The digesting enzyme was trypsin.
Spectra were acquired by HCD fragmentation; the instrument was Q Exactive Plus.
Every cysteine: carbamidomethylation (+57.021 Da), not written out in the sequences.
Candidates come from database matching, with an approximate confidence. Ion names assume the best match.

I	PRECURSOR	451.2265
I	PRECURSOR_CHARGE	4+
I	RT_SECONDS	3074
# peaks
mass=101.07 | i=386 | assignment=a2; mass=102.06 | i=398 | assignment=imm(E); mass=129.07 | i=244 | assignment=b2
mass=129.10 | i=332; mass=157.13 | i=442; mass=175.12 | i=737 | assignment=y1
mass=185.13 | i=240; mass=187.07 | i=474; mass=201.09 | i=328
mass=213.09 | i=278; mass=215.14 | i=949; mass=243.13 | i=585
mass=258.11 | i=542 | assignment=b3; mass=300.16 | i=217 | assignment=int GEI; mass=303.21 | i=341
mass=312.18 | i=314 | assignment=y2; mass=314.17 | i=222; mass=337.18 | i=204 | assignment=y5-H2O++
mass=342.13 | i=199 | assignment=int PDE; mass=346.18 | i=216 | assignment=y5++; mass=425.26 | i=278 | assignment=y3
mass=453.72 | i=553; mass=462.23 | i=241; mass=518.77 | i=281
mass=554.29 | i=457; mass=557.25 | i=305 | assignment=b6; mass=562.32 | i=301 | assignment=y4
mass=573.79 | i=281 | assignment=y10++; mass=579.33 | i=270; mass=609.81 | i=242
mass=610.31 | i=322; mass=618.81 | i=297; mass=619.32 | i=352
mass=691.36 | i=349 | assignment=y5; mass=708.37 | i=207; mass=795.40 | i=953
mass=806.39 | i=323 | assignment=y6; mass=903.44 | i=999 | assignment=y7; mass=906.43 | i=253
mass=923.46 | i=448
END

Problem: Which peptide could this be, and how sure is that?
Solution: AGEIGEVSGVPDEHLHR [firm, 99%]
Another precursor seems to contribute: IEALQSEFEKR, charge 3, m/z 450.57; its peaks: b2 243.13; y2 303.21; b3 314.17; y4 579.33; y5 708.37; y6 795.40; y7 923.46